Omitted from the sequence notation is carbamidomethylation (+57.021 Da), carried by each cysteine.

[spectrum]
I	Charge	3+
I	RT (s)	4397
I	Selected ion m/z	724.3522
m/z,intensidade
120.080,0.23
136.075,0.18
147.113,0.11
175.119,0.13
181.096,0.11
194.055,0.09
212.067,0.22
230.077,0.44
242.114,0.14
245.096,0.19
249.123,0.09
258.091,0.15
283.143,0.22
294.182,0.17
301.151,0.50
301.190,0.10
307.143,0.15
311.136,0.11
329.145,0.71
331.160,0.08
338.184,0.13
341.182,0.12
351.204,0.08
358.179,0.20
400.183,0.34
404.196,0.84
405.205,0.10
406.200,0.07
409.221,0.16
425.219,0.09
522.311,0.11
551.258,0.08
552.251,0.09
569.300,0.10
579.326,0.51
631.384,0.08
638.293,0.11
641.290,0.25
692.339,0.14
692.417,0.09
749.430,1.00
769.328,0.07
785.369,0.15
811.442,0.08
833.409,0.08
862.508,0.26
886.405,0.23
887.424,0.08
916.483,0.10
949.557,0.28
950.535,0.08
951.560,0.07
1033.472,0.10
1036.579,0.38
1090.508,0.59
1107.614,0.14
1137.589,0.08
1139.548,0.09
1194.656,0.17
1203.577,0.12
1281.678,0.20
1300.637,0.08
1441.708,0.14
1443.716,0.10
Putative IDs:
  (fo)-SNVASTAACSSASSLGLGLAYR (highly likely, 85%)
Error: +1.1 ppm
Matched intensity: 52%
Source protein: Alpha-internexin (Ina, P46660)
Organism: Mus musculus
Precursor neutral mass: 2170.035 Da
Order taken from the database: S1-N2, S5-A8
Marked peaks: 175.119 = y1 +R | 338.184 = y2 +Y | 409.221 = y3 +A | 522.311 = y4 +L | 579.326 = y5 +G | 692.417 = y6 +L | 749.430 = y7 +G | 862.508 = y8 +L | 949.557 = y9 +S | 1036.579 = y10 +S | 1107.614 = y11 +A | 1194.656 = y12 +S | 1281.678 = y13 +S | 1441.708 = y14 +C | 230.077 = b2 +(fo)-SN | 329.145 = b3 +V | 400.183 = b4 +A | 212.067 = b2-H2O | 311.136 = b3-H2O | 641.290 = b7-H2O | 301.151 = a3 | 331.160 = int. ASTA | 136.075 = Imm-Y

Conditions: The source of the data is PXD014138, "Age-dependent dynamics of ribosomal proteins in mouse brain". The sample was prepared from Mus musculus. Sample details: strain: CD-1 IGS. The enzyme used for digestion was trypsin. Measured on Orbitrap Fusion.